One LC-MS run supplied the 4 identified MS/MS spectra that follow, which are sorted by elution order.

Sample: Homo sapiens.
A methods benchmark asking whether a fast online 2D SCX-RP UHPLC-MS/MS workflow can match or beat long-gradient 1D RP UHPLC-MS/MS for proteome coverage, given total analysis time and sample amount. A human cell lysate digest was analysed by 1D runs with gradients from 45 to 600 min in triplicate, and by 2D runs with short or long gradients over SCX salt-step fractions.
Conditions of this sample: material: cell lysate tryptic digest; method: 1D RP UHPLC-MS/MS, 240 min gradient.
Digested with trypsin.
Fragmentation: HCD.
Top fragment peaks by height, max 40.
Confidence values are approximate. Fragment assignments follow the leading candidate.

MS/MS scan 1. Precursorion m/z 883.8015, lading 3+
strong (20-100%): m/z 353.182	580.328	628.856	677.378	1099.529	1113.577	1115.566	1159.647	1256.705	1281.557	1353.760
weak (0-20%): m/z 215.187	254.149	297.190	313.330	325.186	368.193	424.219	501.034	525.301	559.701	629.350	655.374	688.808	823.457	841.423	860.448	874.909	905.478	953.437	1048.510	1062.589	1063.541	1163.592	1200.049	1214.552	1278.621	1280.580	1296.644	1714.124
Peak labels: b3 (254.149) | a4 (297.190) | b4 (325.186) | b6 (525.301) | y12^2 (580.328) | y13^2 (628.856) | y6 (655.374) | y14^2 (677.378) | y8 (823.457) | y11 (1062.589) | y24^2 (1113.577) | y12 (1159.647) | y13 (1256.705) | b15-18 (1278.621) | b15 (1296.644) | y14 (1353.760)
Ranking: {"GPVAVTGASTPEGTAPPPPAAPAPPKGEK": 0.90}
Intensity explained: 55%; Bond coverage: 10 of 28; From protein: Nonsense-mediated mRNA decay factor SMG9 (SMG9, Q9H0W8); Residues: 109-137; Residues whose order the peaks leave open: G1-V3, G7-A15, P19-A21, P22-A23, P24-K29

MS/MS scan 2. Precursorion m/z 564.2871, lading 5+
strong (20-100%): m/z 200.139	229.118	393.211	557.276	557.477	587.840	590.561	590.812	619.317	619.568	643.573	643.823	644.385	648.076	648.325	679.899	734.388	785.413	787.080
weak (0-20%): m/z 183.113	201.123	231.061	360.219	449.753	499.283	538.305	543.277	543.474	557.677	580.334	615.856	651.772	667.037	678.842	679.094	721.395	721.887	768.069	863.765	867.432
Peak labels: a2 (201.123) | b2 (229.118) | y5^2 (360.219) | y13^3 (499.283) | y9^2 (538.305) | y10^2 (587.840) | y11^2 (644.385) | y17^3 (667.037) | y12^2 (679.899) | y19^3 (734.388) | y20^3 (768.069) | y21^3 (787.080) | y23^3 (863.765)
Ranking: {"N[Deamidated]IDDGTSDRPYSHALVAGIDRYPRK": 0.85, "NIDDGTSDRPYSHALVAGIDRYPRK picked at isotope +1": 0.05}
Intensity explained: 27%; Bond coverage: 11 of 24; From protein: Large ribosomal subunit protein eL27 (RPL27, P61353); Residues: 28-52; Residues whose order the peaks leave open: N1-I2, S7-D8, R9-S12, A17-D20, R21-K25

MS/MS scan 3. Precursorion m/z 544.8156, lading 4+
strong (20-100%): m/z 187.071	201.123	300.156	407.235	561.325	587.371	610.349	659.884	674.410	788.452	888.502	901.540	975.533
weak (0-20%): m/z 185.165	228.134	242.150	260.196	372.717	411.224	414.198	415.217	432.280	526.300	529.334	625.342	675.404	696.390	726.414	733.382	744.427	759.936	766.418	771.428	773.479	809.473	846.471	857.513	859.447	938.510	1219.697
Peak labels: b7^2 (372.717) | y11^3 (407.235) | internal-PALE (411.224) | y9^2 (526.300) | b5 (529.334) | y11^2 (610.349) | y5 (625.342) | y12^2 (659.884) | y6 (696.390) | b7-18 (726.414) | b7 (744.427) | y14^2 (759.936) | y7 (809.473) | b8 (857.513) | y8 (938.510) | y11 (1219.697)
Ranking: {"KISSIQSIVPALEIANAHRK picked at isotope +1": 0.90}
Intensity explained: 39%; Bond coverage: 10 of 19; From protein: 60 kDa heat shock protein, mitochondrial (HSPD1, P10809); Residues: 250-269; Residues whose order the peaks leave open: K1-I5, P10-A11, N16-K20

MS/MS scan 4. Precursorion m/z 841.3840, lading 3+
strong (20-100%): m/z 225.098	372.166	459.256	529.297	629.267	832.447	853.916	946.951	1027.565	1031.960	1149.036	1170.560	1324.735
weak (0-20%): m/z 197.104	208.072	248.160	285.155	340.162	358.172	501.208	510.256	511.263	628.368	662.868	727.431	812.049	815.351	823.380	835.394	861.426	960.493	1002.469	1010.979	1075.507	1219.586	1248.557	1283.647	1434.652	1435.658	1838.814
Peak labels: a2 (197.104) | b2 (225.098) | y2 (248.160) | b3 (372.166) | y4 (459.256) | b4 (501.208) | b5 (629.267) | y20^3 (812.049) | b6 (815.351) | y15^2 (853.916) | y7 (861.426) | y16^2 (946.951) | y8 (960.493) | y17-17^2 (1002.469) | y17^2 (1010.979) | b17^2 (1031.960) | y18^2 (1075.507) | y19^2 (1149.036) | y10 (1219.586) | y12 (1435.658)
Ranking: {"SHFEQWGTLTDC[Carbamidomethyl]VVMRDPNTK picked at isotope +1": 0.90}
Intensity explained: 58%; Bond coverage: 12 of 20; Residues whose order the peaks leave open: G7-L9, T10-D11, C12-V13, M15-D17, P18-N19, T20-K21